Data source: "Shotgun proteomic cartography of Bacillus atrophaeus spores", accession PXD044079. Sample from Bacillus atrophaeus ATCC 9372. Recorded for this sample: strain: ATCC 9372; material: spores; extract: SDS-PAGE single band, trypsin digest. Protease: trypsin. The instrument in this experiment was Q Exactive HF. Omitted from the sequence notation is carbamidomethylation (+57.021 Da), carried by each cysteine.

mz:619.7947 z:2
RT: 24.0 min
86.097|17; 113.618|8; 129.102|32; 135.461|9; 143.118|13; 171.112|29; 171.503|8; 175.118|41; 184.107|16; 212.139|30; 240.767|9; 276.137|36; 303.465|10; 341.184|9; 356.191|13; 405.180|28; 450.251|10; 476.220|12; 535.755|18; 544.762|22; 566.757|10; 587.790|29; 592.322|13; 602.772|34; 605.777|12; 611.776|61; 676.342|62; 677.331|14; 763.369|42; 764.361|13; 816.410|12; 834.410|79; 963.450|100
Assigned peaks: 175.118: y1 | 212.139: b2-CH4SO | 276.137: b2 | 341.184: b3-CH4SO | 405.180: b3 | 450.251: y3 | 476.220: b4 | 676.342: y5 | 763.369: y6 | 816.410: y7-H2O | 834.410: y7 | 963.450: y8
Leading candidate: M[Oxidation]KEASPEQFR
Match confidence: very strong
Mods: oxidation on M1
Monoisotopic mass: 1237.5761 Da
Error: -1.0 ppm
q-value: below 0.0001
Protein: Metal-dependent carboxypeptidase (BATR1942_08895, A0ABN3ZD92)
Location: 319-328
Taxon: Bacillus atrophaeus
Precursor neutral mass: 1237.575 Da